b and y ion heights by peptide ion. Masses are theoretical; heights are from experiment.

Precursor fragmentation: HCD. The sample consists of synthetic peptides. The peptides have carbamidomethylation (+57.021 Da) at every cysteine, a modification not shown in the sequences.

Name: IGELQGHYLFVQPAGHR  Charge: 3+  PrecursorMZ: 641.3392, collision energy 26
171.113 40 b2
175.119 23 y1
269.148 228 y5 2+
300.155 89 b3
333.178 24 y6 2+
369.199 40 y3
382.712 26 y7 2+
440.236 31 y4
449.725 26 b8 2+
456.246 11 y8 2+
506.267 58 b9 2+
537.289 999 y5
541.298 8 b5
579.801 165 b10 2+
629.335 84 b11 2+
665.348 212 y6
691.360 83 y12 2+
693.364 108 b12 2+
735.378 14 b7
755.389 82 y13 2+
764.416 76 y7
811.931 123 y14 2+
876.452 63 y15 2+
898.442 61 b8
904.963 286 y16 2+
911.485 59 y8
1011.526 121 b9
1024.569 12 y9
1158.594 186 b10
1187.632 14 y10
1257.663 161 b11
1385.721 56 b12

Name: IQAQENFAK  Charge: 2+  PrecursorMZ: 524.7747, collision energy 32
147.113 59 y1
218.150 56 y2
242.150 321 b2
313.187 50 b3
365.218 58 y3
368.685 15 y6 2+
404.203 4 y7 2+
468.233 18 y8 2+
479.261 106 y4
608.304 136 y5
736.362 133 y6
807.400 999 y7
831.400 5 b7
902.437 4 b8
935.458 127 y8

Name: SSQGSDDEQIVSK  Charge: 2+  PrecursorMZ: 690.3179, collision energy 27
147.113 178 y1
175.071 192 b2
234.145 723 y2
303.130 108 b3
333.213 498 y3
360.151 165 b4
446.297 210 y4
447.183 61 b5
574.356 122 y5
603.286 498 y11 2+
646.802 78 y12 2+
703.398 106 y6
818.425 130 y7
933.452 257 y8
1020.484 326 y9
1047.422 73 b10
1077.506 999 y10

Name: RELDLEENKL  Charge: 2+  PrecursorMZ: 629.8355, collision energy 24
132.102 42 y1
260.197 265 y2
286.151 26 b2
374.240 275 y3
378.698 24 b6 2+
399.235 92 b3
443.219 38 b7 2+
503.282 138 y4
514.262 533 b4
564.288 374 b9 2+
627.346 382 b5
632.325 67 y5
745.409 298 y6
756.389 838 b6
860.436 20 y7
885.431 989 b7
999.474 999 b8
1102.563 29 y9
1127.569 96 b9

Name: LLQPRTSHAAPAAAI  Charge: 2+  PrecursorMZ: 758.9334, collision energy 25
132.102 8 y1
203.139 11 y2
227.175 30 b2
274.176 18 y3
355.234 53 b3
442.266 615 y5
467.267 20 b8 2+
502.785 62 b9 2+
513.303 98 y6
538.304 373 b10 2+
581.820 37 y12 2+
584.340 14 y7
586.830 83 b11 2+
622.349 488 b12 2+
645.849 71 y13 2+
657.867 920 b13 2+
693.386 999 b14 2+
702.391 65 y14 2+
709.436 10 b6
721.399 19 y8
796.468 17 b7
808.431 8 y9
933.526 71 b8
1004.564 140 b9
1075.601 704 b10
1162.633 95 y12
1243.691 6 b12
1290.691 15 y13
1314.728 7 b13

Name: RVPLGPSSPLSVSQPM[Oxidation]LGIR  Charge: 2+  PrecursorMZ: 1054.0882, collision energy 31
175.119 999 y1
256.177 496 b2
345.224 116 y3
458.309 196 y4
466.314 156 b4
523.335 183 b5
546.314 91 b11 2+
702.397 163 y6
703.394 150 b14 2+
751.920 80 b15 2+
794.452 284 b8
917.487 144 y8
926.503 233 y18 2+
1004.589 227 b10
1190.689 180 b12
1277.721 173 b13
1313.725 175 y12
1405.780 851 b14
1852.000 127 y18
1933.057 154 b19

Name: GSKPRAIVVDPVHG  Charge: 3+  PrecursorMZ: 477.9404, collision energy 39
145.061 39 b2
205.113 13 y4 2+
213.098 999 y2
263.658 23 b5 2+
273.156 8 b3
299.177 29 b6 2+
312.161 65 y6 2+
312.167 65 y3
355.719 39 b7 2+
405.253 55 b8 2+
409.219 203 y4
454.787 13 b9 2+
512.301 110 b10 2+
524.246 65 y5
526.310 13 b5
560.827 9 b11 2+
580.333 74 y11 2+
597.347 47 b6
623.315 40 y6
644.380 18 y12 2+
710.431 120 b7
722.383 21 y7
809.499 87 b8
908.568 22 b9
1023.595 190 b10